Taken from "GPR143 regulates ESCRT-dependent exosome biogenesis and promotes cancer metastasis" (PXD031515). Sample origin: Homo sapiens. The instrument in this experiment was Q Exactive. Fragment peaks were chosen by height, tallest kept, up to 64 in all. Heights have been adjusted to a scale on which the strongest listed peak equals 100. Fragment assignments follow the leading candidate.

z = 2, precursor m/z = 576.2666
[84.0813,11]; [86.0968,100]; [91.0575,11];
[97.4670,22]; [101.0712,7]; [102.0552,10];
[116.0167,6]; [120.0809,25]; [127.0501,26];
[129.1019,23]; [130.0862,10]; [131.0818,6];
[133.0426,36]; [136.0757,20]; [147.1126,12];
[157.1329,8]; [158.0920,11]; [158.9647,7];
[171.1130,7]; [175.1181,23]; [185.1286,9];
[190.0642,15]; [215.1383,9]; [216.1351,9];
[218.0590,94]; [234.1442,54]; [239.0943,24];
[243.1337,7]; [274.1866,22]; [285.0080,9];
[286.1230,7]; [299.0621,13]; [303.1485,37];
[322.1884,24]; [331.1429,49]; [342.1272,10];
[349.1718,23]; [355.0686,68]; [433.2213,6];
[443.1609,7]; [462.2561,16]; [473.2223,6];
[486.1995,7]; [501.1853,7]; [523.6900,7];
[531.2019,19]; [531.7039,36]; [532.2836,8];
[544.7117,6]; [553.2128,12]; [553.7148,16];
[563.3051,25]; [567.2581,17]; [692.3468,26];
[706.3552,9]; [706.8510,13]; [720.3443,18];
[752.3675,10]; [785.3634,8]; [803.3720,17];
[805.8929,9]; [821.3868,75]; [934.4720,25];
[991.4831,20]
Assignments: y1 = 147.1126; y2 = 234.1442; y3 = 349.1718; y4 = 462.2561; y5 = 563.3051; y6 = 692.3468; y7 = 821.3868; y8 = 934.4720; b2 = 218.0590; b3 = 331.1429; y1-H2O = 129.1019; y1-NH3 = 130.0862; y2-H2O = 216.1351; a1 = 133.0426; a2 = 190.0642; a3 = 303.1485; prec-H2O^2+ = 567.2581; internal GI = 171.1130; internal TL = 215.1383; internal IE = 243.1337; internal IEET = 473.2223; Imm-K-NH3 = 84.0813; Imm-L/I = 86.0968; Imm-E = 102.0552
Best match: C[+57.0215]GIEETLDSK
Conf.: firm, 99%
Modified residues: carbamidomethylation on C1
Chemical formula: C46H78N12O20S
Cleavages seen: 8 of 9
From protein: Divergent protein kinase domain 1B (DIPK1B, Q5VUD6)
Location: 117-126
Species: Homo sapiens
Precursor neutral mass: 1150.519 Da
Order not shown by the fragments: C1-G2